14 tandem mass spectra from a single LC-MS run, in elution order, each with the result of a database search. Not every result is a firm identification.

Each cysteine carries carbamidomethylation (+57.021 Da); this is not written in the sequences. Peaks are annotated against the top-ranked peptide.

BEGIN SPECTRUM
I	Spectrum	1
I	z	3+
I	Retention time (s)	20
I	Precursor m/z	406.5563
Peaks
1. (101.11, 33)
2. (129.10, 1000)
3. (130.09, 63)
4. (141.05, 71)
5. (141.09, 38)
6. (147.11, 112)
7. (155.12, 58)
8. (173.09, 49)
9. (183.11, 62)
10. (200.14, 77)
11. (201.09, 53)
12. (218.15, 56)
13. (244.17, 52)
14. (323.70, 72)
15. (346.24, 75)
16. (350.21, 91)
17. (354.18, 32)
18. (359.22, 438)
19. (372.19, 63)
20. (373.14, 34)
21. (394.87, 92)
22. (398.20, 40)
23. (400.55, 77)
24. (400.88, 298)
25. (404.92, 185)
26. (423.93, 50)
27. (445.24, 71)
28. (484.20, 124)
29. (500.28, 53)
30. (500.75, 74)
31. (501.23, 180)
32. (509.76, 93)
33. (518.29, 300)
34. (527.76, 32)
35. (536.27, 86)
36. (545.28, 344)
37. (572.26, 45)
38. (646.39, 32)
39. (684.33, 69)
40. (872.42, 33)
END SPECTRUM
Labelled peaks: y1 at 147.11 | y2 at 218.15 | y3 at 346.24 | y5 at 518.29 | y6 at 646.39 | y6 2+ at 323.70 | y7 2+ at 359.22 | y9 2+ at 445.24 | y10 2+ at 509.76 | y11 2+ at 545.28 | b2 at 200.14 | b5 at 501.23 | b6 at 572.26 | b9 at 872.42 | b10 2+ at 500.75 | b11 2+ at 536.27 | y1-H2O at 129.10 | y1-NH3 at 130.09 | y5-H2O at 500.28 | y7-H2O 2+ at 350.21 | b2-NH3 at 183.11 | b5-NH3 at 484.20 | b11-NH3 2+ at 527.76 | a1 at 101.11 | precursor-H2O 3+ at 400.55 | precursor-NH3 3+ at 400.88 | int. AE-CO at 173.09 | int. AE at 201.09 | int. GDAK at 372.19 | int. AEGD at 373.14
Best candidate: KAEGDAKGDKAK
Estimated confidence: near certain, 99%
Modified residues: none
Elemental formula: C50H88N16O19
Intensity explained: 86%
Protein match: Non-histone chromosomal protein HMG-17 (HMGN2, P05204)
Protein's organism: Homo sapiens
Neutral mass: 1216.647 Da
Residues whose order the peaks leave open: G4-D5, G8-D9

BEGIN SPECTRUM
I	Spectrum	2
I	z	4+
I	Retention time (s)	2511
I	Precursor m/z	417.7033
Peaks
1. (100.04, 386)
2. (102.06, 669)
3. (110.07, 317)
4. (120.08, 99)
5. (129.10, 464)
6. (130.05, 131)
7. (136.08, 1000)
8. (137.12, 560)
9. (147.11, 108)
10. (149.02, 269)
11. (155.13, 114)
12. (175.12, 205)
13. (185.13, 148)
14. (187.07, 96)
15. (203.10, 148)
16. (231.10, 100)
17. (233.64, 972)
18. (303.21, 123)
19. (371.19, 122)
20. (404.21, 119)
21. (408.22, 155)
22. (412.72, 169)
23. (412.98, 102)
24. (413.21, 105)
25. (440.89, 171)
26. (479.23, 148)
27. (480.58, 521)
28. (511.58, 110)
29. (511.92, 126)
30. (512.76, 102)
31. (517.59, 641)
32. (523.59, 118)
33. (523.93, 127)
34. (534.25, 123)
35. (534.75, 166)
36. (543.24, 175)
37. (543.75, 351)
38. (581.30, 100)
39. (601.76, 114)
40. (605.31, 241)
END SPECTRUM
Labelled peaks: y1 at 175.12 | y2 at 303.21 | y3 2+ at 233.64 | y4 at 581.30 | y8 2+ at 512.76 | y10 2+ at 605.31 | y12 3+ at 480.58 | y13 3+ at 523.59 | b1 at 100.04 | b11 2+ at 601.76 | imm E at 102.06 | imm Y at 136.08 | y13 3+ 13C at 523.93
Best candidate: [Acetyl]-GETEGKKDEADYKR
Estimated confidence: near certain, 99%
Modified residues: acetylation on the N-terminus
Elemental formula: C69H110N20O28
Intensity explained: 47%
Protein match: Dynein axonemal light chain 4 (DNAL4, O96015)
Protein's organism: Homo sapiens
Neutral mass: 1666.784 Da
Residues whose order the peaks leave open: T3-E4, G5-K6, K7-A10

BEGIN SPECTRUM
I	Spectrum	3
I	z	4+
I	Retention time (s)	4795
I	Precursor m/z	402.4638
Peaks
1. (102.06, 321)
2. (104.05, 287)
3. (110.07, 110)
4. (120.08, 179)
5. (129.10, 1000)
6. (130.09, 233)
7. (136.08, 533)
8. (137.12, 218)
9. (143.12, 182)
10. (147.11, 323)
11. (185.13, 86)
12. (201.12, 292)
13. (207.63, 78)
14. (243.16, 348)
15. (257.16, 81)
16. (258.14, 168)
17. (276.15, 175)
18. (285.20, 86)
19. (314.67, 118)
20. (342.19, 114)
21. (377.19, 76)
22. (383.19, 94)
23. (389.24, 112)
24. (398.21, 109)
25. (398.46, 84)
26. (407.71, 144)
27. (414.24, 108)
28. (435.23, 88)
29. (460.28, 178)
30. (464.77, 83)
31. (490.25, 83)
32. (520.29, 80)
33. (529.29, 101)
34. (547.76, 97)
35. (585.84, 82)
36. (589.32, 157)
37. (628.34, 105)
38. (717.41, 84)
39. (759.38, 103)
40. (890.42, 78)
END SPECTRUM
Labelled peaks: y1 at 147.11 | y2 at 276.15 | y3 at 389.24 | y4 at 460.28 | y5 at 589.32 | y6 at 717.41 | y8 2+ at 490.25 | y9 2+ at 547.76 | b2 at 285.20 | b3 at 414.24 | b3 2+ at 207.63 | b4 2+ at 257.16 | b5 at 628.34 | b5 2+ at 314.67 | b6 at 759.38 | b7 at 890.42 | b9 3+ at 383.19 | y1-H2O at 129.10 | y1-NH3 at 130.09 | y2-H2O at 258.14 | precursor-NH3 4+ at 398.21 | int. AL at 185.13 | imm E at 102.06 | imm M at 104.05 | precursor-NH3 4+ 13C at 398.46
Best candidate: RKEVDMMKEALEK
Estimated confidence: near certain, 99%
Modified residues: none
Elemental formula: C67H119N19O22S2
Intensity explained: 62%
Protein match: N(G),N(G)-dimethylarginine dimethylaminohydrolase 1 (DDAH1, O94760)
Protein's organism: Homo sapiens
Neutral mass: 1605.826 Da
Residues whose order the peaks leave open: R1-K2

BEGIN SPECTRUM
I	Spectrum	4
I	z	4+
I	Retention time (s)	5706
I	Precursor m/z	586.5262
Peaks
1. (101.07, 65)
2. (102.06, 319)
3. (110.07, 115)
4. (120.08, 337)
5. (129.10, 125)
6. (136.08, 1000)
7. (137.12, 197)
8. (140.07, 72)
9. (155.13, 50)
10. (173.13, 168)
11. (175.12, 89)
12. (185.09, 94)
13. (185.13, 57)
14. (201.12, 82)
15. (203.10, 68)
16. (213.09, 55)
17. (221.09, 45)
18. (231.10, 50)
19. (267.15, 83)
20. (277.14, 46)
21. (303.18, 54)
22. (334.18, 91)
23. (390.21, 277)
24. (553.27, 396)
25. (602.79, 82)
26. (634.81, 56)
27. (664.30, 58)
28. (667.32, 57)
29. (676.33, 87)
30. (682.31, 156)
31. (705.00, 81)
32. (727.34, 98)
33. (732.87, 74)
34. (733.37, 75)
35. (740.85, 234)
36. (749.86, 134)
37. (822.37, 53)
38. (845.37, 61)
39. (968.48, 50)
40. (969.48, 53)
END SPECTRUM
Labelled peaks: y1 at 175.12 | y2 at 303.18 | y3 at 390.21 | y4 at 553.27 | y4 2+ at 277.14 | y5 at 682.31 | y6 at 845.37 | y17 3+ at 705.00 | b2 at 231.10 | b13 2+ at 749.86 | y5-H2O at 664.30 | b2-H2O at 213.09 | b11-H2O 2+ at 602.79 | b12-H2O 2+ at 676.33 | b13-H2O 2+ at 740.85 | a1 at 102.06 | a2 at 203.10 | imm Q at 101.07 | imm H at 110.07 | imm F at 120.08 | imm Y at 136.08
Best candidate: ETPPRFAQHGTFEYEYSQR
Estimated confidence: very likely, 90%
Modified residues: none
Elemental formula: C105H147N29O33
Intensity explained: 70%
Protein match: Splicing factor, proline- and glutamine-rich (SFPQ, P23246)
Protein's organism: Homo sapiens
Neutral mass: 2342.076 Da
Residues whose order the peaks leave open: E1-T2, P3-E13

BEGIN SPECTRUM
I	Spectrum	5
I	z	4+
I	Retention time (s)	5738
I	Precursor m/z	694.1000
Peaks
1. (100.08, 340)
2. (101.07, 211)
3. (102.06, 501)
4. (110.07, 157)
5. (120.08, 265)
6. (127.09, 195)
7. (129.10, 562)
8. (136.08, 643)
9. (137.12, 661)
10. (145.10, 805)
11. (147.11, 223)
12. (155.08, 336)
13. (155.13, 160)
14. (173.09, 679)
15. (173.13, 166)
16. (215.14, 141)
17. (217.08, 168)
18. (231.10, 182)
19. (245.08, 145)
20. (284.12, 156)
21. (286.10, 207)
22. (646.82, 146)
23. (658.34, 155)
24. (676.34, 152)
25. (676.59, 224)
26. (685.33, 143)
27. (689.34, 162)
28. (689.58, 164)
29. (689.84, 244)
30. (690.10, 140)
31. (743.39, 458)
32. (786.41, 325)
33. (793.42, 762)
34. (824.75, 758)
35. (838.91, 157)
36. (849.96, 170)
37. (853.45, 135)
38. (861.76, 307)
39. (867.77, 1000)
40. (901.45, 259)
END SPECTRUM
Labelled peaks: y1 at 147.11 | y13 2+ at 793.42 | y14 2+ at 849.96 | y19 3+ at 743.39 | y20 3+ at 786.41 | y21 3+ at 824.75 | y22 3+ at 867.77 | y23 3+ at 901.45 | y23 4+ at 676.34 | b2 at 173.09 | y1-H2O at 129.10 | b2-H2O at 155.08 | b3-H2O at 284.12 | a2 at 145.10 | precursor-NH3 4+ at 689.84 | int. SE at 217.08 | int. TE at 231.10 | int. ED at 245.08 | imm Q at 101.07 | imm E at 102.06 | y23 4+ 13C at 676.59
Best candidate: ATEDEGSEQKIPEATNRRVWELSK
Estimated confidence: very likely, 90%
Modified residues: none
Elemental formula: C117H189N35O43
Intensity explained: 65%
Protein match: Antithrombin-III (SERPINC1, P01008)
Protein's organism: Homo sapiens
Neutral mass: 2772.371 Da
Residues whose order the peaks leave open: G6-K10, P12-S23

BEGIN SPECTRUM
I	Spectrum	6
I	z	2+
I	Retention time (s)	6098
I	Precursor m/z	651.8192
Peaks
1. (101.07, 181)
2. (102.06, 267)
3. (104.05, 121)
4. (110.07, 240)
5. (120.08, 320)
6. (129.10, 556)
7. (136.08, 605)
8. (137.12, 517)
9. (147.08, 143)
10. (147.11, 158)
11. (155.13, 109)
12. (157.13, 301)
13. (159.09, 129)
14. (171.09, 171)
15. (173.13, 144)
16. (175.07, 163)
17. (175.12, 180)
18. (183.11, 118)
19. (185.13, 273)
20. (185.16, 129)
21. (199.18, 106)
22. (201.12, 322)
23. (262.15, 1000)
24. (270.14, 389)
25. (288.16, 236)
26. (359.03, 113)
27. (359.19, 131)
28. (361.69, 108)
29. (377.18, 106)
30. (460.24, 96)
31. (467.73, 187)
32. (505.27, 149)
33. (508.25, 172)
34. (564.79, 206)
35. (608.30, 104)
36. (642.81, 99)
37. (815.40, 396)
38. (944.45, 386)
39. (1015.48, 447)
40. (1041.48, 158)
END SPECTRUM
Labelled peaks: y1 at 175.12 | y2 at 262.15 | y3 at 377.18 | y4 at 505.27 | y6 at 815.40 | y7 at 944.45 | y8 at 1015.48 | y8 2+ at 508.25 | y9 2+ at 564.79 | y10 2+ at 608.30 | b2 at 175.07 | b3 at 288.16 | b4 at 359.19 | b9 at 1041.48 | b3-H2O at 270.14 | a2 at 147.08 | int. LA-CO at 157.13 | int. SL-CO at 173.13 | int. SL-H2O at 183.11 | int. LA at 185.13 | int. SL at 201.12 | imm E at 102.06 | imm F at 120.08 | imm Y at 136.08
Best candidate: SSLAEYFKDSR
Estimated confidence: near certain, 99%
Modified residues: none
Elemental formula: C57H87N15O20
Intensity explained: 69%
Protein match: Nuclear RNA export factor 1 (NXF1, Q9UBU9)
Protein's organism: Homo sapiens
Neutral mass: 1301.624 Da
Residues whose order the peaks leave open: Y6-F7

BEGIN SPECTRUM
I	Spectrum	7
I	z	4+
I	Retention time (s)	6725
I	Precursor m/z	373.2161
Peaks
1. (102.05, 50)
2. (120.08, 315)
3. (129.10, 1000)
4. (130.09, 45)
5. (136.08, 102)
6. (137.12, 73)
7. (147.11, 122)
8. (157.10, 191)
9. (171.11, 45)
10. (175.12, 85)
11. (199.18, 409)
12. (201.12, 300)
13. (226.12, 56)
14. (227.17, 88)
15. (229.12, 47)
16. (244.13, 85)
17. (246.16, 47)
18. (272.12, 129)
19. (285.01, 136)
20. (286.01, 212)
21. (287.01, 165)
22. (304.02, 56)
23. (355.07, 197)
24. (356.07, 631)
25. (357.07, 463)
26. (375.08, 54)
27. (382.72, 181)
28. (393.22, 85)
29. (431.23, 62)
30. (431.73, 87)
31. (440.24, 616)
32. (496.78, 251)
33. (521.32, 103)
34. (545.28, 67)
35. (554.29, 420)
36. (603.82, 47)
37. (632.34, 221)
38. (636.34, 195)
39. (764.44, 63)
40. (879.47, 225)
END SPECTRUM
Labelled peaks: y1 at 175.12 | y2 at 246.16 | y3 at 393.22 | y4 at 521.32 | y5 at 636.34 | y6 at 764.44 | y6 2+ at 382.72 | y7 at 879.47 | y7 2+ at 440.24 | y8 2+ at 496.78 | y9 2+ at 554.29 | y10 2+ at 603.82 | y11 2+ at 632.34 | b2 at 227.17 | y7-H2O 2+ at 431.23 | y7-NH3 2+ at 431.73 | y9-H2O 2+ at 545.28 | a2 at 199.18 | int. GV-CO at 129.10 | int. GV at 157.10 | int. IG at 171.11 | int. DI-CO at 201.12 | int. DI at 229.12 | int. N[Deamidated]K at 244.13 | int. GVD at 272.12 | imm F at 120.08
Best candidate: IIGVDIN[Deamidated]KDKFAR
Estimated confidence: near certain, 99%
Modified residues: deamidation on N7
Elemental formula: C67H112N18O20
Intensity explained: 69%
Protein match: Alcohol dehydrogenase class-3 (ADH5, P11766)
Protein's organism: Homo sapiens
Neutral mass: 1488.835 Da
Residues whose order the peaks leave open: none

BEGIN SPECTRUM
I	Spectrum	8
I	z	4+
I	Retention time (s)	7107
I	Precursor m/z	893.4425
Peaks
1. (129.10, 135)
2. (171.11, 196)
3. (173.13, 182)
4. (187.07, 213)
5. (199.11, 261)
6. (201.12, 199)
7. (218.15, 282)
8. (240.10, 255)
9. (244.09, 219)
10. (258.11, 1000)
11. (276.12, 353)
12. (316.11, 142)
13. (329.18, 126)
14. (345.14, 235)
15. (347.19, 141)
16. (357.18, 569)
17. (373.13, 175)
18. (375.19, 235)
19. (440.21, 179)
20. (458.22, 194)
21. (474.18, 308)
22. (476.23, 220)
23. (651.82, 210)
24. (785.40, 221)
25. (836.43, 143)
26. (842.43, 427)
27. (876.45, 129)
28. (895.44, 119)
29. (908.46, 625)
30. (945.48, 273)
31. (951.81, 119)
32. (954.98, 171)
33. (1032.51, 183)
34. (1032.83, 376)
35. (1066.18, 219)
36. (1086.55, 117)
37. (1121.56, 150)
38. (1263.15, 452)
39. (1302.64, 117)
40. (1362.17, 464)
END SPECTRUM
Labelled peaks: y2 at 218.15 | y11 at 1302.64 | y11 2+ at 651.82 | y14 2+ at 785.40 | y17 2+ at 954.98 | y20 2+ at 1121.56 | y23 2+ at 1263.15 | y23 3+ at 842.43 | y25 3+ at 908.46 | y29 3+ at 1032.51 | y30 3+ at 1066.18 | b3 at 276.12 | b4 at 375.19 | b5 at 476.23 | y1-H2O at 129.10 | y2-NH3 at 201.12 | b3-H2O at 258.11 | b4-H2O at 357.18 | b5-H2O at 458.22 | a4 at 347.19 | int. VA at 171.11 | int. GE at 187.07 | int. PT at 199.11 | int. GGE at 244.09 | int. GEE at 316.11 | int. TGGE at 345.14 | int. GGEE at 373.13
Best candidate: SSTVTGGEEPTPSVAYVHTTPGLPSGWEERKDAK
Estimated confidence: very likely, 90%
Modified residues: none
Elemental formula: C155H240N42O55
Intensity explained: 73%
Protein match: E3 ubiquitin-protein ligase NEDD4-like (NEDD4L, Q96PU5)
Protein's organism: Homo sapiens
Neutral mass: 3569.741 Da
Residues whose order the peaks leave open: S1-T3, G6-E9, P10-T11, P12-V14, A15-V17, H18-T20, P21-L23, P24-D32, A33-K34

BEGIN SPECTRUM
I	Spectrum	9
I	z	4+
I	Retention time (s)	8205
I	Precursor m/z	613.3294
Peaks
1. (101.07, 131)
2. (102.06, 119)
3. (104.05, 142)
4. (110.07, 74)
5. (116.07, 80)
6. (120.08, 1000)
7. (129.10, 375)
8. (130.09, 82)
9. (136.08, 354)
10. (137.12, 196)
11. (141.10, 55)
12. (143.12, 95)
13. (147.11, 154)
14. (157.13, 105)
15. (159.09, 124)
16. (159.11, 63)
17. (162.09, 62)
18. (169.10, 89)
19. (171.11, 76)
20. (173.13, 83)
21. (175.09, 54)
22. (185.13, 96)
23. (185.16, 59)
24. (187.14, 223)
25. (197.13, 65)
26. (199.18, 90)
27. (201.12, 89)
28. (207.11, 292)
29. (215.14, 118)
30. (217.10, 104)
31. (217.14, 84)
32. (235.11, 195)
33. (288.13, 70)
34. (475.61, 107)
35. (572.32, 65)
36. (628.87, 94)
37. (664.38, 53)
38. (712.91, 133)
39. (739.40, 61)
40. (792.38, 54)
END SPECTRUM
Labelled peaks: y1 at 147.11 | y3 2+ at 187.14 | y10 2+ at 572.32 | y11 2+ at 628.87 | y12 2+ at 664.38 | y13 2+ at 712.91 | y13 3+ at 475.61 | y20 3+ at 739.40 | b2 at 235.11 | y1-H2O at 129.10 | y1-NH3 at 130.09 | b2-H2O at 217.10 | b3-H2O at 288.13 | a2 at 207.11 | int. PA-CO at 141.10 | int. GL-CO at 143.12 | int. AL-CO at 157.13 | int. PA at 169.10 | int. GL at 171.11 | int. AL at 185.13 | imm E at 102.06 | imm F at 120.08 | imm Y at 136.08
Best candidate: FSAYIKN[Deamidated]SNPALNDNLEKGLLK
Estimated confidence: toss-up, 45%
Other candidates: FSAYIKNSN[Deamidated]PALNDNLEKGLLK (toss-up, 45%); something unlisted (long shot, 10%)
Same sequence; the site is what is uncertain.
Protein match: Chloride intracellular channel protein 1 (CLIC1, O00299)
Protein's organism: Homo sapiens
Neutral mass: 2449.288 Da

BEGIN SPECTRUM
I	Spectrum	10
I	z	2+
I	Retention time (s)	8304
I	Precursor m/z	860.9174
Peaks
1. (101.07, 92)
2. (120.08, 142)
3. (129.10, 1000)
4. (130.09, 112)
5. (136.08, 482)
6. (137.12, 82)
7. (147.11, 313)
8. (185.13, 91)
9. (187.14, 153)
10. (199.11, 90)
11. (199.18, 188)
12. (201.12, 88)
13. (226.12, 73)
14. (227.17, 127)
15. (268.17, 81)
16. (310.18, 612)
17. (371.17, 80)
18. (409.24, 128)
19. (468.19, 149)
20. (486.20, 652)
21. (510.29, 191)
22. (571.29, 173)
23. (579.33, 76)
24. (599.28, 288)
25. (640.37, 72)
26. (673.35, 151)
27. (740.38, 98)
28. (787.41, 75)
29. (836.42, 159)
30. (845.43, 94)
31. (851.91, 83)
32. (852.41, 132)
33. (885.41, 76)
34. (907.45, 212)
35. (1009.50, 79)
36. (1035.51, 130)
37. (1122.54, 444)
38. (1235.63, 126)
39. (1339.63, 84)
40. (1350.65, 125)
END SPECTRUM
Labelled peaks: y1 at 147.11 | y2 at 310.18 | y3 at 409.24 | y4 at 510.29 | y5 at 673.35 | y6 at 836.42 | y7 at 907.45 | y8 at 1035.51 | y9 at 1122.54 | y10 at 1235.63 | y11 at 1350.65 | b3 at 371.17 | b4 at 486.20 | b5 at 599.28 | b8 at 885.41 | y1-H2O at 129.10 | y1-NH3 at 130.09 | b4-H2O at 468.19 | a5 at 571.29 | precursor-H2O 2+ at 851.91 | precursor-NH3 2+ at 852.41 | int. IS at 201.12 | imm Q at 101.07 | imm Y at 136.08
Best candidate: [Gln->pyro-Glu]-QMKDISQAYYTVYK
Estimated confidence: near certain, 99%
Modified residues: cyclisation to pyroglutamate on the N-terminus
Elemental formula: C79H117N17O24S
Intensity explained: 79%
Protein match: Annexin A3 (ANXA3, P12429)
Protein's organism: Homo sapiens
Neutral mass: 1719.820 Da
Residues whose order the peaks leave open: Q1-K3

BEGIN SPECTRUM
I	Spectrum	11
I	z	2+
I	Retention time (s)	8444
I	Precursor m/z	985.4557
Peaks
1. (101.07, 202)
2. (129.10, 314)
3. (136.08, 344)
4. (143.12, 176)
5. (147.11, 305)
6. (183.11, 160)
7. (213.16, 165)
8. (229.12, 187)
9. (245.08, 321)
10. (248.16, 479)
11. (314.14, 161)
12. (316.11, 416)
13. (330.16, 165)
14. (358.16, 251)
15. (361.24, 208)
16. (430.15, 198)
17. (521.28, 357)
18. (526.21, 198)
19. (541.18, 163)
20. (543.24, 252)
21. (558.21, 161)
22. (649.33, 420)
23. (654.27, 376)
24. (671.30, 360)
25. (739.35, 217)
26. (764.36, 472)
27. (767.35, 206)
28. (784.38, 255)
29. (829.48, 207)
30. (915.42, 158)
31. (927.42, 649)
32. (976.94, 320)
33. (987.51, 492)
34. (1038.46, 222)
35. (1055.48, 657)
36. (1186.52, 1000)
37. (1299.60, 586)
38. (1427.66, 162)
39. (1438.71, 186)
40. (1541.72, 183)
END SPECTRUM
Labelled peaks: y1 at 147.11 | y2 at 248.16 | y3 at 361.24 | y4 at 521.28 | y5 at 649.33 | y6 at 764.36 | y7 at 927.42 | y8 at 1055.48 | y9 at 1186.52 | y10 at 1299.60 | y11 at 1427.66 | y12 at 1541.72 | b2 at 229.12 | b3 at 358.16 | b5 at 543.24 | b6 at 671.30 | b7 at 784.38 | b8 at 915.42 | y1-H2O at 129.10 | y8-NH3 at 1038.46 | b5-NH3 at 526.21 | b6-NH3 at 654.27 | b7-NH3 at 767.35 | a3 at 330.16 | precursor-NH3 2+ at 976.94 | int. N[Deamidated]E at 245.08 | int. ANQ at 314.14 | int. N[Deamidated]EA at 316.11 | int. N[Deamidated]EAN at 430.15 | imm Q at 101.07 | imm Y at 136.08
Best candidate: IN[Deamidated]EANQLMQYDQCLTK
Estimated confidence: near certain, 99%
Modified residues: deamidation on N2
Elemental formula: C82H132N22O30S2
Intensity explained: 84%
Protein match: N-acetylgalactosaminyltransferase 7 (GALNT7, Q86SF2)
Protein's organism: Homo sapiens
Neutral mass: 1968.897 Da
Residues whose order the peaks leave open: I1-N2

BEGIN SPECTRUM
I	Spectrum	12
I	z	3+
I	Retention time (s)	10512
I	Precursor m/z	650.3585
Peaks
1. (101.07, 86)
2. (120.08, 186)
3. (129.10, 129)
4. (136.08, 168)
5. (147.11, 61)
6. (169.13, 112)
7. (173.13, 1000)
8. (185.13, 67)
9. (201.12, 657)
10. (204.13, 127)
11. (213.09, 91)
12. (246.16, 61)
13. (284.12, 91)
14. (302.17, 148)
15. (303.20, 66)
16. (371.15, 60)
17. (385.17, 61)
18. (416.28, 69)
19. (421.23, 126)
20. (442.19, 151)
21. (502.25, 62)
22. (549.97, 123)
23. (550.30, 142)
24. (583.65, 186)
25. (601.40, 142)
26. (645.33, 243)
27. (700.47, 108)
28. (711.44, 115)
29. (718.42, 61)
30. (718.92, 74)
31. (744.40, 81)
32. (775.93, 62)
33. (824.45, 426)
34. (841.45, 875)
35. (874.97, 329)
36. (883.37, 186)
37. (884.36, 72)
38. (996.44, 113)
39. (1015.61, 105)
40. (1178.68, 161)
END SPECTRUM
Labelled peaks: y1 at 147.11 | y2 at 204.13 | y3 at 303.20 | y4 at 416.28 | y6 at 601.40 | y7 at 700.47 | y10 at 1015.61 | y11 at 1178.68 | y14 2+ at 718.42 | y15 2+ at 775.93 | y16 2+ at 824.45 | y16 3+ at 549.97 | y17 2+ at 874.97 | y17 3+ at 583.65 | b2 at 201.12 | b3 at 302.17 | y1-H2O at 129.10 | a2 at 173.13 | int. PD at 213.09 | int. PDA at 284.12 | int. PDAS at 371.15 | int. TPDA at 385.17 | imm Y at 136.08 | y16 3+ 13C at 550.30 | y14 2+ 13C at 718.92
Best candidate: TVTPDASVYSDIVGKIVGK
Estimated confidence: near certain, 99%
Modified residues: none
Elemental formula: C87H145N21O29
Intensity explained: 65%
Protein match: TBC1 domain family member 24 (TBC1D24, Q9ULP9)
Protein's organism: Homo sapiens
Neutral mass: 1948.054 Da
Residues whose order the peaks leave open: T1-V2, A6-V8, S10-I12, G14-K15

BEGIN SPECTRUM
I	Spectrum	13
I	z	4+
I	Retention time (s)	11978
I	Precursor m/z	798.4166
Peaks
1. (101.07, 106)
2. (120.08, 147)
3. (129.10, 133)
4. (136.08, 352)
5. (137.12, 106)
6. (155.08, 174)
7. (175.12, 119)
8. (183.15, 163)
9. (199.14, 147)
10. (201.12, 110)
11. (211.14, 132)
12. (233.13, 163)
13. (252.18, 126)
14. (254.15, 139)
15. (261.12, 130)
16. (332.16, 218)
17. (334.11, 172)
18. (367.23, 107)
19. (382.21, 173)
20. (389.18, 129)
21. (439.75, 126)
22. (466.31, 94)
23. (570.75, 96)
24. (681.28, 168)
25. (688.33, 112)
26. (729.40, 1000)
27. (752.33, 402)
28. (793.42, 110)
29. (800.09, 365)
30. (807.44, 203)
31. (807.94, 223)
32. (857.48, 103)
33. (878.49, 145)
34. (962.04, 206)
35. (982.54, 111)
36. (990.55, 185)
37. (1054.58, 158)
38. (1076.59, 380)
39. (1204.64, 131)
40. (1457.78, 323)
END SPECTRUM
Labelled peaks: y1 at 175.12 | y7 at 878.49 | y7 2+ at 439.75 | y9 at 1076.59 | y11 at 1204.64 | y14 at 1457.78 | y14 2+ at 729.40 | y16 2+ at 807.44 | y19 2+ at 962.04 | y20 2+ at 990.55 | y22 2+ at 1054.58 | b3 at 334.11 | b6 at 681.28 | b7 at 752.33 | b7-CH4SO at 688.33 | int. GP at 155.08 | int. PL-CO at 183.15 | int. PL at 211.14 | int. PY-CO at 233.13 | int. GVP at 254.15 | int. PY at 261.12 | int. APY at 332.16 | int. GPLV at 367.23 | int. PGVGA at 382.21 | int. PYAG at 389.18 | imm F at 120.08 | imm Y at 136.08 | y16 2+ 13C at 807.94
Best candidate: M[Oxidation]DAYALAPYAGAGPLVGVPGVGAPTPFSFPKR
Estimated confidence: very likely, 90%
Modified residues: oxidation on M1
Elemental formula: C149H224N36O40S
Intensity explained: 79%
Protein match: Protein FAM83H (FAM83H, Q6ZRV2)
Protein's organism: Homo sapiens
Neutral mass: 3189.637 Da
Residues whose order the peaks leave open: M1-A3, Y4-L6, P8-A10, G11-A12, P14-V16, G17-V18, P19-V21, G22-A23, P24-T25, P26-K31

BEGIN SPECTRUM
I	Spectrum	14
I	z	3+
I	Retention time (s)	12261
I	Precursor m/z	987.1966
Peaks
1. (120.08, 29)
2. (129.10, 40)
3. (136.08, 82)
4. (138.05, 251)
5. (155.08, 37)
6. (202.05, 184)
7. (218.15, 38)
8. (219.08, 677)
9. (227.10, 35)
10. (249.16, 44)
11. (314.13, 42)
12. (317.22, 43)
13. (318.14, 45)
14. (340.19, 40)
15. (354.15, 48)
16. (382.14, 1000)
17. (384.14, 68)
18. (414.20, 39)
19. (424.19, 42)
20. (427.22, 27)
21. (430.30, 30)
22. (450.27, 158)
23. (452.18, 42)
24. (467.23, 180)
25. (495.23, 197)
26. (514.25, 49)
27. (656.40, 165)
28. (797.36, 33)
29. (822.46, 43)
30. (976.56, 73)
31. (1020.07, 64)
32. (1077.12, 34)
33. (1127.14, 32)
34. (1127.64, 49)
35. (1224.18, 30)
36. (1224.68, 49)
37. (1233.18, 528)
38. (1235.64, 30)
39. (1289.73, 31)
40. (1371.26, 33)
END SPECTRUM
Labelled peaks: y2 at 218.15 | y3 at 317.22 | y4 at 430.30 | y6 at 656.40 | y18 2+ at 976.56 | y19 2+ at 1020.07 | y21 2+ at 1127.14 | y23 2+ at 1233.18 | y25 2+ at 1371.26 | b2 at 219.08 | b3 at 382.14 | b4 at 495.23 | y1-H2O at 129.10 | y23-H2O 2+ at 1224.18 | b2-CH4SO at 155.08 | b3-CH4SO at 318.14 | a3 at 354.15 | a4 at 467.23 | int. PE at 227.10 | int. PDT at 314.13 | int. LPE at 340.19 | int. M[Oxidation]YL at 424.19 | int. LPDT at 427.22 | int. PDTLS at 514.25 | imm Y at 136.08 | y21 2+ 13C at 1127.64 | y23-H2O 2+ 13C at 1224.68
Best candidate: AM[Oxidation]YLPDTLSPADQLKSTLQTLPEIVAK
Estimated confidence: very likely, 90%
Modified residues: oxidation on M2
Elemental formula: C132H219N31O43S
Intensity explained: 79%
Protein match: Mitochondrial proton/calcium exchanger protein (LETM1, O95202)
Protein's organism: Homo sapiens
Neutral mass: 2958.568 Da
Residues whose order the peaks leave open: A1-M2, P5-D6, T7-L8, P10-L21, P22-E23, A26-K27

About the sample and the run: This sample is of Homo sapiens origin. Sample details: material: prostate tissue (FFPE radical prostatectomy); extract: whole cell protein extract, SAX fractionated; method: Super-SILAC spike-in reference, Q Exactive. Enzyme used for proteolysis: trypsin. Fragmented using HCD.